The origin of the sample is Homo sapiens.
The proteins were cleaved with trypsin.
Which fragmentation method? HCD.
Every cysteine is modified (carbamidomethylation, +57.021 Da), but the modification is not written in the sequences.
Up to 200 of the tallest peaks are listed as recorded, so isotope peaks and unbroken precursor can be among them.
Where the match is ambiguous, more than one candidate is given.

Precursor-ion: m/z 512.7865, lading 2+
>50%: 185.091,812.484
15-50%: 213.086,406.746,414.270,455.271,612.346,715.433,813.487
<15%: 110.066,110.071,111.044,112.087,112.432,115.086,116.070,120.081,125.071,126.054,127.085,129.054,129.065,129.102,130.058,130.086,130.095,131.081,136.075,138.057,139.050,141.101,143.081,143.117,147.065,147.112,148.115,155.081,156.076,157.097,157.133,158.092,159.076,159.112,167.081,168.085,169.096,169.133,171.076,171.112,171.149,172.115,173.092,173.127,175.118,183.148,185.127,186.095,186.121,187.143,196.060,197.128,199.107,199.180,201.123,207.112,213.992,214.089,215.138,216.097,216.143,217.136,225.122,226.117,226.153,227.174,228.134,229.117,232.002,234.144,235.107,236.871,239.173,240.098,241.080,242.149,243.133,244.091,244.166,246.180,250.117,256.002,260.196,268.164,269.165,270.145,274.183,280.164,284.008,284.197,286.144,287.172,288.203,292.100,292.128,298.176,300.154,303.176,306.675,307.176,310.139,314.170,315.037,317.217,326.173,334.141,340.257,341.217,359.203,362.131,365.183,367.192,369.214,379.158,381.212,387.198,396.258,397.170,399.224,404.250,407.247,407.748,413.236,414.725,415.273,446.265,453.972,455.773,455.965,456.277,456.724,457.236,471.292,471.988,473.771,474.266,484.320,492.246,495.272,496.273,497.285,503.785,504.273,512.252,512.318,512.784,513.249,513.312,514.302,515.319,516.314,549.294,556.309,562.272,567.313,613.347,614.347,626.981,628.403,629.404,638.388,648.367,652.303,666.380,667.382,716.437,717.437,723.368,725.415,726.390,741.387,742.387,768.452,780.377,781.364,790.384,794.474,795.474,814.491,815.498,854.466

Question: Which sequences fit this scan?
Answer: {"DPPSITPAVK": "99%"}

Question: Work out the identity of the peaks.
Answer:
y(1)-H2O	129.102
y(1)-NH3	130.086
PA-CO internal	141.101
AV-CO internal	143.117
y(1)	147.112
y(1) M+1	148.115
PA internal	169.096
AV internal	171.112
AV internal M+1	172.115
SI-CO internal	173.127
a(2)	185.091
a(2) M+1	186.095
IT-CO internal	187.143
IT-H2O internal	197.128
TP internal	199.107
SI internal	201.123
b(2)	213.086
b(2) M+1	214.089
IT internal	215.138
IT internal M+1	216.143
y(2)	246.180
PAV internal	268.164
TPA internal	270.145
PSI-H2O internal	280.164
b(3)-H2O	292.128
PSI internal	298.176
b(3)	310.139
y(3)	317.217
TPAV internal	369.214
b(4)-H2O	379.158
y(4)-H2O	396.258
b(4)	397.170
PSIT internal	399.224
y(8)++	406.746
y(8)++ M+1	407.247
y(8)++ M+2	407.748
y(4)	414.270
y(4) M+1	415.273
y(9)-H2O++	446.265
y(9)++	455.271
y(9)++ M+1	455.773
y(9)++ M+2	456.277
b(5)-H2O	492.246
PPSIT internal	496.273
precursor-H2O++	503.785
precursor-NH3++	504.273
precursor++	512.784
y(5)	515.319
PSITPA internal	567.313
y(6)	628.403
y(6) M+1	629.404
y(7)	715.433
y(7) M+1	716.437
y(7) M+2	717.437
y(8)-H2O	794.474
y(8)-H2O M+1	795.474
y(8)	812.484
y(8) M+1	813.487
y(8) M+2	814.491
y(8) M+3	815.498

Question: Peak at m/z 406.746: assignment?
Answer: For m/z 406.746, the assignment is y(8)++: the last 8 residues (PSITPAVK), charge 2+.

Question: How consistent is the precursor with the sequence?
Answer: Theoretical m/z = 512.7873, thus error = -1.6 ppm.

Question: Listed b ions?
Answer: b2, b3 and b4.